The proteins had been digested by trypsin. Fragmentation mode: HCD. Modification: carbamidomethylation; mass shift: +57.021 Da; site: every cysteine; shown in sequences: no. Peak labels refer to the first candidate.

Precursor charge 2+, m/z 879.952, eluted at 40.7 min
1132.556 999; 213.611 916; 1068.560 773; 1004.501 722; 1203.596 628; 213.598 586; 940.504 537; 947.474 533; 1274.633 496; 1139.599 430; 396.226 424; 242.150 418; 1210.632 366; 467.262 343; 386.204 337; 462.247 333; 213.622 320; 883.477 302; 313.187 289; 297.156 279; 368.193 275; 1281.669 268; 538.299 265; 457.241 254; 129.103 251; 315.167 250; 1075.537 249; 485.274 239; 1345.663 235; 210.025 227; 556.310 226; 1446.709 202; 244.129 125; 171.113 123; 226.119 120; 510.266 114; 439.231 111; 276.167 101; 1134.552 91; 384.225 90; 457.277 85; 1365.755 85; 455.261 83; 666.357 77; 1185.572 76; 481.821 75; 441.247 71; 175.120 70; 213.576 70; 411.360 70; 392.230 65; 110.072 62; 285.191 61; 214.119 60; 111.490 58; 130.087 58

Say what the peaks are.
171.113 -> b2 | 175.120 -> y1 | 214.119 -> int AAA | 226.119 -> int AGP | 242.150 -> b3 | 244.129 -> int AAT | 276.167 -> y2 | 285.191 -> a4 | 297.156 -> int AGPA | 313.187 -> b4 | 315.167 -> int AAAT | 396.226 -> b5-H2O | 457.277 -> a6 | 462.247 -> y3 | 467.262 -> b6-H2O | 485.274 -> b6 | 538.299 -> b7-H2O | 556.310 -> b7 | 666.357 -> b9-H2O | 883.477 -> y8-CH4SO | 940.504 -> y9-CH4SO | 947.474 -> y8 | 1004.501 -> y9 | 1068.560 -> y11-CH4SO | 1075.537 -> y10 | 1132.556 -> y11 | 1139.599 -> y12-CH4SO | 1203.596 -> y12 | 1210.632 -> y13-CH4SO | 1274.633 -> y13 | 1281.669 -> y14-CH4SO | 1345.663 -> y14 | 1446.709 -> y15

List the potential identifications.
* VAAATAAAGAGPAM[+15.9949]AVWTR [firm, 99%]

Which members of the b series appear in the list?
b2, b3, b4, b6 and b7.